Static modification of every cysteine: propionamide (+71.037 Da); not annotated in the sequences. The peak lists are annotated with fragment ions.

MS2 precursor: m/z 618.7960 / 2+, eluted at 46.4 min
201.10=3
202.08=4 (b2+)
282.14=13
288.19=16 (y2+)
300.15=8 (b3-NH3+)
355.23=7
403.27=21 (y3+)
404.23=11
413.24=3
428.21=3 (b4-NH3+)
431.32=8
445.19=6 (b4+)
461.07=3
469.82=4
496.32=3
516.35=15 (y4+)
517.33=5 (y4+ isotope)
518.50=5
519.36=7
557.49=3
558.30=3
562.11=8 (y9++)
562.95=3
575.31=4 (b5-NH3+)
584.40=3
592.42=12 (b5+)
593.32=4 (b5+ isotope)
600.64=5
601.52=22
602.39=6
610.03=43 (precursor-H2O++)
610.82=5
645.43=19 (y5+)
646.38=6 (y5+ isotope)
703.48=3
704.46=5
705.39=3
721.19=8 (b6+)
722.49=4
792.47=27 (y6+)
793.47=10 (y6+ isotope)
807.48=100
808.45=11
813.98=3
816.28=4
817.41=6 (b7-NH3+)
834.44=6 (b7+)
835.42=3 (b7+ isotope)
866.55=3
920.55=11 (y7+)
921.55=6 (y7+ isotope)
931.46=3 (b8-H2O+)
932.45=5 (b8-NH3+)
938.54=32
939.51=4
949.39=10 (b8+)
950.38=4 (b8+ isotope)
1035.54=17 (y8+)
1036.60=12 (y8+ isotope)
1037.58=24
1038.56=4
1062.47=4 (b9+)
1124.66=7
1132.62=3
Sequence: NSDQFELDIR [high, 99%]
Modifications: none | Elemental formula: C52H81N15O20 | Theoretical neutral mass: 1235.5782 Da | Error: -0.6 ppm | Share of listed intensity explained: 49% | Bonds covered: 9 of 9 | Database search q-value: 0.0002 | Measured neutral mass: 1235.577 Da

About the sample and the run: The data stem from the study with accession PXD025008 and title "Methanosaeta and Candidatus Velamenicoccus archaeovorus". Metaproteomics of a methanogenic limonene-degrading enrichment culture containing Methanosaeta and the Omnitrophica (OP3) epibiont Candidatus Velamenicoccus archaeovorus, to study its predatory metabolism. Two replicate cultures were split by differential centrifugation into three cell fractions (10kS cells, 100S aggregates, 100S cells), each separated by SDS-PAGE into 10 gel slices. Recorded for this sample: run type: fraction series; organism: Methanosaeta and Candidatus Velamenicoccus archaeovorus (enrichment culture); material: cells; medium: methanogenic medium with limonene as carbon source; extract: 10 000 S pellet (10kS cells); fraction: gel slice 02. The enzyme used for digestion was trypsin. Fragmentation: CID; instrument: LTQ Orbitrap Velos. Expect fragment mass errors of up to 0.5 m/z.